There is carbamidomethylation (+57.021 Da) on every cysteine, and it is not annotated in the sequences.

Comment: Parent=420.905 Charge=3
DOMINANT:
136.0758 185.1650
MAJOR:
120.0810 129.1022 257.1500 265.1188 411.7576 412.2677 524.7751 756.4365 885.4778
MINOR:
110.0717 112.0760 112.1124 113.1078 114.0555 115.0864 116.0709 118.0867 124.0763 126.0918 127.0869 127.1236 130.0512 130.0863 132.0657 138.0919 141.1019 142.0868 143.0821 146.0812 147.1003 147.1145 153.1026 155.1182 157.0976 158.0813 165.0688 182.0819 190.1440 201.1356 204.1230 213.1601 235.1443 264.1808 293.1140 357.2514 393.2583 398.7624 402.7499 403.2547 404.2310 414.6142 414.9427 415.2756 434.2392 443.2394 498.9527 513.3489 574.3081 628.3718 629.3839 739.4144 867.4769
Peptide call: LVYEQDRPLK, very strong
Theoretical neutral mass: 1259.6874 Da; Backbone bonds with an ion: 8 of 9; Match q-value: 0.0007; Protein's organism: Homo sapiens; Residues the ladder does not order: P8-L9
Explained peaks: 136.0758 immonium Y; 185.1650 a2; 756.4365 y6; 885.4778 y7; 524.7751 y8^2; 265.1188 internal YE-CO; 129.1022 y1-H2O; 130.0863 y1-NH3; 628.3718 y5; 513.3489 y4; 213.1601 b2; 147.1145 y1; 739.4144 y6-NH3; 434.2392 y7-H2O^2; 293.1140 internal YE; 357.2514 y3; 443.2394 y7^2; 574.3081 y9^2; 867.4769 y7-H2O

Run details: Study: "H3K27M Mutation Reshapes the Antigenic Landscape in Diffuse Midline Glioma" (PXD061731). The analysed material came from Homo sapiens. Protease digestion: not performed. Mass spectrometer: Orbitrap Exploris 480. Fragmentation method: HCD.